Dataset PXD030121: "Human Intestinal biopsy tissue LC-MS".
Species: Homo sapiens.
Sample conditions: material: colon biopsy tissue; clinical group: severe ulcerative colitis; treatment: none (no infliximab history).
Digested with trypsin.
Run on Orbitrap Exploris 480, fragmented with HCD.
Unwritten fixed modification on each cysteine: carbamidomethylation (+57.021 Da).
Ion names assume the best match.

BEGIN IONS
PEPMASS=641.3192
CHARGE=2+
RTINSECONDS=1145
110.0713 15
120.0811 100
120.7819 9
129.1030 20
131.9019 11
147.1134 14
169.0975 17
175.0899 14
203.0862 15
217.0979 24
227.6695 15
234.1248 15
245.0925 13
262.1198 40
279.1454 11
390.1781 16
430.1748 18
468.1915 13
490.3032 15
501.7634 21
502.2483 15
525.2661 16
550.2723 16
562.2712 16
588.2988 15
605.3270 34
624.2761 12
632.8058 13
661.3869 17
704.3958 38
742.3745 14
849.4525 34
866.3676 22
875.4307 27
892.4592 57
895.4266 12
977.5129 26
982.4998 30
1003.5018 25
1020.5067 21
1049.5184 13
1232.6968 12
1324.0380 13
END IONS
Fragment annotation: 147.11 y1+ | 490.30 y4+ | 605.33 y5+ | 704.40 y6+ | 892.46 y8+ | 262.12 b2+ | 390.18 b3+ | 129.10 y1-H2O+ | 588.30 y5-NH3+ | 875.43 y8-NH3+ | 502.25 y9-NH3++ | 245.09 b2-NH3+ | 430.17 b4-NH3+ | 234.12 a2+ | 632.81 prec-NH3++ | 120.08 Imm-F
Peptide matches:
#1 FNQGMVDTAK(+43.01)K, 85%
Modifications: carbamylation on K10
Precursor mass error: +4.3 ppm
Share of listed intensity explained: 49%
Bonds covered: 6 of 10
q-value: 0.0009
Protein's organism: Homo sapiens
Neutral mass: 1280.624 Da
Stretches of unproven order: F1-N2, G4-M5, T8-K10